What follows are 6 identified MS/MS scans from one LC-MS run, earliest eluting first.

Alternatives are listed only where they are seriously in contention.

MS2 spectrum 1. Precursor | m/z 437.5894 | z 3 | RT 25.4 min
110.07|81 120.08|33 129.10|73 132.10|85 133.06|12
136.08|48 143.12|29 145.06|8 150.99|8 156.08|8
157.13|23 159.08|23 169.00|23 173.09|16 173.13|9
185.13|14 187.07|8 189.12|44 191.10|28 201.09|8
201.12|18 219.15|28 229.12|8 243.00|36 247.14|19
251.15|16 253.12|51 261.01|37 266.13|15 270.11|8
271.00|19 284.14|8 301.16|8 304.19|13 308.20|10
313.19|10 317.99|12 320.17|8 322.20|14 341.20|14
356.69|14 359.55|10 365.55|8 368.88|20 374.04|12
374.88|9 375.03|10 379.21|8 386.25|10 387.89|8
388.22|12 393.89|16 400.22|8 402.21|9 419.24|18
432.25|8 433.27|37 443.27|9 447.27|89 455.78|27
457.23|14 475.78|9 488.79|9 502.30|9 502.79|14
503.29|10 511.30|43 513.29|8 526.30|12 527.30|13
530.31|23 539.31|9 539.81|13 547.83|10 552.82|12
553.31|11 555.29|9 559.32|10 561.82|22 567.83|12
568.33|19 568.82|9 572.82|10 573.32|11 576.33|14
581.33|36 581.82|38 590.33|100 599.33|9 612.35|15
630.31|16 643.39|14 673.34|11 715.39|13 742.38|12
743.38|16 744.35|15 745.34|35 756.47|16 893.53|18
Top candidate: SGRTKLLHQTGL 99%
Matched intensity: 38%; Bond coverage: 10 of 11; Protein match: Ethylmalonyl-CoA decarboxylase (ECHDC1, Q9NTX5); Taxon: Homo sapiens; Stretches of unproven order: S1-G2
What each peak is:
110.07	immonium H
132.10	y1
145.06	b2
189.12	y2
284.14	b3-NH3
301.16	b3
313.19	b6-H2O^2
322.20	b6^2
386.25	int. RTK
400.22	y4-H2O
402.21	b4
443.27	int. GRTK
447.27	b8^2
502.30	b9-H2O^2
502.79	b9-NH3^2
511.30	b9^2
530.31	b5
552.82	b10-H2O^2
553.31	b10-NH3^2
555.29	y5
561.82	b10^2
581.33	b11-H2O^2
581.82	b11-NH3^2
590.33	b11^2
643.39	b6
756.47	b7
893.53	b8

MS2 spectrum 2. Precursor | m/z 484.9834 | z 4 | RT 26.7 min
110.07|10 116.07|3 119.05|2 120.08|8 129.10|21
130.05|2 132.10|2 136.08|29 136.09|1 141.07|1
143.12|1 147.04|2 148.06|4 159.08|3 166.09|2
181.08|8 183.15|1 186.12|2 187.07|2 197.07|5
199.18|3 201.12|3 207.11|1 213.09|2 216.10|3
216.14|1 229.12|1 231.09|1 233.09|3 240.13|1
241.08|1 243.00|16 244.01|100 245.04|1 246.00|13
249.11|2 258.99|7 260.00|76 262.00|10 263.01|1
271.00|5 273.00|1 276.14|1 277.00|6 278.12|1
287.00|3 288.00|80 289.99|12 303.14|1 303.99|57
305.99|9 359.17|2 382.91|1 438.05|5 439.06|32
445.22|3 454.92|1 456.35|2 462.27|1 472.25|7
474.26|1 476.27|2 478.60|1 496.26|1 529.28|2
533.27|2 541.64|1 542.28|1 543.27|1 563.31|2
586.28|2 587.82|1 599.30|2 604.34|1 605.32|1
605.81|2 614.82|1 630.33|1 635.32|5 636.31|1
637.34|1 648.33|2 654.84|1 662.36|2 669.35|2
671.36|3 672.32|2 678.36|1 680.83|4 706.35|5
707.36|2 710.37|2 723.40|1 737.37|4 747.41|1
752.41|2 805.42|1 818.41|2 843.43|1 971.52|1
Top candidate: YNGEIYNHKKMQQHF 90%
Matched intensity: 10%; Bond coverage: 8 of 14; Protein match: Asparagine synthetase [glutamine-hydrolyzing] (ASNS, P08243); Taxon: Homo sapiens; Stretches of unproven order: Y1-N2, G3-E4, H8-K9, K10-Q13
What each peak is:
110.07	immonium H
120.08	immonium F
136.08	immonium Y
166.09	y1
278.12	b2
303.14	y2
542.28	y8^2
599.30	y9^2
672.32	y10-NH3^2
680.83	y10^2
737.37	y11^2
818.41	y6

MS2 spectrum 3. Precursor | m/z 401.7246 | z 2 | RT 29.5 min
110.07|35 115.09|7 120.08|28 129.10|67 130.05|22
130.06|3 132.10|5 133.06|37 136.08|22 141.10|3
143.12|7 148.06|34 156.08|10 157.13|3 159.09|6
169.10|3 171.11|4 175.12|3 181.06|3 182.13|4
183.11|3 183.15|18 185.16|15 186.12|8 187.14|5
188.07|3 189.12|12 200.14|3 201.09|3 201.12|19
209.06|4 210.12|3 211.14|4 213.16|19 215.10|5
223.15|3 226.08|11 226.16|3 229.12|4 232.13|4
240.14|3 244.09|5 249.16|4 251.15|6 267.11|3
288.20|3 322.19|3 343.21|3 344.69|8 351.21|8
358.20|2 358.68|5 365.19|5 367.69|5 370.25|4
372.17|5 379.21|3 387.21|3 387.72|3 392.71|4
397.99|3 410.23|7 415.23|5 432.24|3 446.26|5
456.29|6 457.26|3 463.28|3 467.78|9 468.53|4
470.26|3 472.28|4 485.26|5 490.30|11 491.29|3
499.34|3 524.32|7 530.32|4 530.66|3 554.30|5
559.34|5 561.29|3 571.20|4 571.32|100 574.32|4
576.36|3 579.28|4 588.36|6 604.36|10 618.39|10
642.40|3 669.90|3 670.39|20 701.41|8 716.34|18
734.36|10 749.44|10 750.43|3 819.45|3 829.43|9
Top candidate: KGINGTVN 90%
Matched intensity: 21%; Bond coverage: 3 of 7; Protein match: Leiomodin-2 (LMOD2, Q6P5Q4); Taxon: Homo sapiens; Stretches of unproven order: K1-G2, I3-T6
What each peak is:
133.06	y1
169.10	b2-NH3
186.12	b2
215.10	y2-NH3
232.13	y2
571.32	b6
642.40	a7
670.39	b7

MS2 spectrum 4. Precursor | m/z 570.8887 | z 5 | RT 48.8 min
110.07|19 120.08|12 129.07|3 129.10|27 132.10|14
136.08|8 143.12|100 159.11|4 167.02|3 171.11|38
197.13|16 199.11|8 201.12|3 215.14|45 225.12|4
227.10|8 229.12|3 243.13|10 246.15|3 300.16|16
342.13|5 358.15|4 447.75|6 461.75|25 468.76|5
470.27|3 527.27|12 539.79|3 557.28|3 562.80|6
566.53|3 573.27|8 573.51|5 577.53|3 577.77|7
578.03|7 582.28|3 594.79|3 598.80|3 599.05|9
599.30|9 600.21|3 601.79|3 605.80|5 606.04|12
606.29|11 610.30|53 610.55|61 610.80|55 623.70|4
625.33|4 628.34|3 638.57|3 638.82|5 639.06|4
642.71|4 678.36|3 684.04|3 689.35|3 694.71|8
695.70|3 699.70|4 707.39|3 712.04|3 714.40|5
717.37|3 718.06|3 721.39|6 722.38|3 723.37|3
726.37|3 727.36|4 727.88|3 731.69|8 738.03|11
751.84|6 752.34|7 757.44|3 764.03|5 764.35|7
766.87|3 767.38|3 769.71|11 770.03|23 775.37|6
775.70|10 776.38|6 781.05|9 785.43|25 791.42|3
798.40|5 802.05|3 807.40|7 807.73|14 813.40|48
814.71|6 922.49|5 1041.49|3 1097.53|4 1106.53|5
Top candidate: GLELPEDEEEKKKMEESKAKFENL 99%
Matched intensity: 29%; Bond coverage: 12 of 23; Protein match: Heat shock protein HSP 90-beta (HSP90AB1, P08238); Taxon: Homo sapiens; Stretches of unproven order: G1-L2, E8-K11, K13-E16, S17-K18, A19-E22
What each peak is:
120.08	immonium F
132.10	y1
143.12	a2
171.11	b2
229.12	y2-NH3
246.15	y2
300.16	b3
342.13	int. PED
468.76	y8^2
600.21	int. PEDEE
699.70	y17^3
721.39	y6
727.36	y12^2
738.03	y18^3
781.05	y19^3
791.42	y13^2
813.40	y20^3
1097.53	y18-H2O^2
1106.53	y18^2

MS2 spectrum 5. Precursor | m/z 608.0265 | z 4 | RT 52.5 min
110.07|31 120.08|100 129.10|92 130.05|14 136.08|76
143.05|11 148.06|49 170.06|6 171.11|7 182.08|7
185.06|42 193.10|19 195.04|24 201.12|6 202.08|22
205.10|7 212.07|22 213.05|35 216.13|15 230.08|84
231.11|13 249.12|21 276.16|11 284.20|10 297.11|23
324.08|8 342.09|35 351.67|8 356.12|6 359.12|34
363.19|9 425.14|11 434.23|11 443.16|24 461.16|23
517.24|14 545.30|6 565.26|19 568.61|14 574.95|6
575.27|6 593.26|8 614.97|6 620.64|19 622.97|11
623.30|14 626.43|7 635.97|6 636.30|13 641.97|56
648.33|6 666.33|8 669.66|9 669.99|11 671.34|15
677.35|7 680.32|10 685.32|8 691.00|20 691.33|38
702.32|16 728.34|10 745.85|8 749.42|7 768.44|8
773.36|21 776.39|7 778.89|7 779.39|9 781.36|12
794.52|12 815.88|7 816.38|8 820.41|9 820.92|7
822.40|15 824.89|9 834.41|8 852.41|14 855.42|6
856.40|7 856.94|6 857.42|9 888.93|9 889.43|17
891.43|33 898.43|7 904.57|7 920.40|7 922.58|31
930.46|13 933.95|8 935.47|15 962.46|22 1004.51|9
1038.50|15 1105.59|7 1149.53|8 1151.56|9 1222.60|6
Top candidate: DNEFGYSNRVVDLM(+15.99)AHMASKE 99%
Matched intensity: 51%; Bond coverage: 14 of 20; Protein match: Glyceraldehyde-3-phosphate dehydrogenase (GAPDH, P04406); Taxon: Homo sapiens; Stretches of unproven order: D1-N2, S7-D12
What each peak is:
110.07	immonium H
120.08	immonium F
130.05	y1-H2O
136.08	immonium Y
148.06	y1
202.08	a2
205.10	int. FG
212.07	b2-H2O
213.05	b2-NH3
216.13	int. SK
230.08	b2
276.16	y2
342.09	b3-NH3
351.67	y6^2
359.12	b3
363.19	y3
434.23	y4
517.24	y9^2
565.26	y5
568.61	y15^3
622.97	y16^3
623.30	y16^3+i
641.97	y17^3
691.00	y18^3
691.33	y18^3+i
702.32	y6
773.36	y7
820.41	y15-CH4SO^2
852.41	y15^2
856.40	y8-CH4SO
920.40	y8
930.46	y17-CH4SO^2
933.95	y16^2
962.46	y17^2

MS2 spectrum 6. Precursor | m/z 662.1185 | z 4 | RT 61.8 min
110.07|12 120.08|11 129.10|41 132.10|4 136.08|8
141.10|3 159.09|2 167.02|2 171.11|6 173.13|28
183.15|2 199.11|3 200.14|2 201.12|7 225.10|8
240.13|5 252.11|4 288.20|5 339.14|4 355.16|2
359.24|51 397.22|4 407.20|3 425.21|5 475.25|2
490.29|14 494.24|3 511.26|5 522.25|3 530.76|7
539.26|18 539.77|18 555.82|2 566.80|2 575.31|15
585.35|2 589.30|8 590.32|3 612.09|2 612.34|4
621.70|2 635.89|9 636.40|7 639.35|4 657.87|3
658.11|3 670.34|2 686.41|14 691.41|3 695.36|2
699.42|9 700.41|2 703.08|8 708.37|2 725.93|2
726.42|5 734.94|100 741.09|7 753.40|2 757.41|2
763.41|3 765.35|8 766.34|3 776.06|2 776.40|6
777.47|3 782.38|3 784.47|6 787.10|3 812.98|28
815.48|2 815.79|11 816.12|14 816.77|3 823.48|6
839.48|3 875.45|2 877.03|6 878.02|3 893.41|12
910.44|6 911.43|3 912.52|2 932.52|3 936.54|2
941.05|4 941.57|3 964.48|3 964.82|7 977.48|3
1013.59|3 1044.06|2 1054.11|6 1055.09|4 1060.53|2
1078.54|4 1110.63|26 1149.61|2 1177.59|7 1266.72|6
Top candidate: SLSHNPEQKGVPTGFILPIRDIRA 90%
Matched intensity: 64%; Bond coverage: 11 of 23; Protein match: C-1-tetrahydrofolate synthase, cytoplasmic (MTHFD1, P11586); Taxon: Homo sapiens; Stretches of unproven order: S1-L2, S3-H4, P6-E7, G14-D21, I22-A24
What each peak is:
110.07	immonium H
120.08	immonium F
171.11	int. PT-CO
173.13	a2
199.11	int. PT
201.12	b2
225.10	int. SH
252.11	int. HN
339.14	int. SHN
355.16	int. PEQ
359.24	y3
397.22	a4
407.20	b4-H2O
425.21	b4
490.29	y13^3
511.26	b9^2
530.76	b10-H2O^2
539.26	b5
539.77	b10^2
589.30	b11^2
612.09	y22^4
612.34	y22^4+i
635.89	y11^2
639.35	int. PEQKGV
657.87	precursor-NH3^4
658.11	precursor-NH3^4+i
686.41	y12^2
703.08	y19^3
725.93	y13-H2O^2
726.42	y6-NH3
734.94	y13^2
741.09	y20^3
765.35	b7
784.47	y14^2
812.98	y15^2
815.79	y22^3
823.48	y7-NH3
877.03	y16^2
893.41	b8
941.05	y17^2
1054.11	y19^2
1078.54	b10
1149.61	a11
1177.59	b11

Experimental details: Species listed for the study: Escherichia coli and Homo sapiens. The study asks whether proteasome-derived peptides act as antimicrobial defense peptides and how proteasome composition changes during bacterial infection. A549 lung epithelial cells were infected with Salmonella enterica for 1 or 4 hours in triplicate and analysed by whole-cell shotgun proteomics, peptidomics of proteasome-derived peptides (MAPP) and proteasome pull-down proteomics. Sample details: strain: A549; material: cells. Enzyme field: none; sample not digested. The spectra come from Orbitrap Exploris 480, and fragmentation was by HCD.